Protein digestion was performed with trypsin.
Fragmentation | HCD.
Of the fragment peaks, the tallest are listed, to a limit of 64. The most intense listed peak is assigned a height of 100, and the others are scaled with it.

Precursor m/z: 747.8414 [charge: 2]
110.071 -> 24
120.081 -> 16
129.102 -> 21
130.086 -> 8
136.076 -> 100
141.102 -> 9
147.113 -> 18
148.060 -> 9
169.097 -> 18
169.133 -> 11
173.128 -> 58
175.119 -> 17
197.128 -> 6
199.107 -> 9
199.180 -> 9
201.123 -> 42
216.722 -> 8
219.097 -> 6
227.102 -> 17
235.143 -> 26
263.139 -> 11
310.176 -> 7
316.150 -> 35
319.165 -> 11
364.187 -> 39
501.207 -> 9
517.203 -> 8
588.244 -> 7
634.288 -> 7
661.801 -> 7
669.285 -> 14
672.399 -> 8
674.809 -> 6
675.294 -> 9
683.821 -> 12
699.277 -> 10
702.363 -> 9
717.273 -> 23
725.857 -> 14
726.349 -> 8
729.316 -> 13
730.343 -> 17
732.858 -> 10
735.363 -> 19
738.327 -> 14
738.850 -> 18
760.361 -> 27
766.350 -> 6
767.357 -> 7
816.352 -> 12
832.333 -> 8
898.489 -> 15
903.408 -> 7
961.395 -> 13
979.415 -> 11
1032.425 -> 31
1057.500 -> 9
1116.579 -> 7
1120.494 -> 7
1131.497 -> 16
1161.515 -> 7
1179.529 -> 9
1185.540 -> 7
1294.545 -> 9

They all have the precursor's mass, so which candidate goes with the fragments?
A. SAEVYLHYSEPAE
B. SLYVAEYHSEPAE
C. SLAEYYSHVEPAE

Option B, SLYVAEYHSEPAE. The b and y ion matches total 5 for A, 11 for B and 6 for C.

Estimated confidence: 99%
Interpreted peaks:
| m/z | ion |
|---|---|
| 110.071 | imm H |
| 136.076 | imm Y |
| 141.102 | int. PA-CO |
| 148.060 | y1+ |
| 169.097 | int. PA |
| 173.128 | a2+ |
| 199.107 | int. EP-CO |
| 201.123 | b2+ |
| 219.097 | y2+ |
| 227.102 | int. EP |
| 235.143 | int. YV-CO |
| 263.139 | int. YV |
| 316.150 | y3+ |
| 364.187 | b3+ |
| 501.207 | int. AEYH |
| 517.203 | int. EYHS |
| 669.285 | y6+ |
| 961.395 | y8+ |
| 1032.425 | y9+ |
| 1131.497 | y10+ |
| 1161.515 | b10-H2O+ |
| 1179.529 | b10+ |
| 1294.545 | y11+ |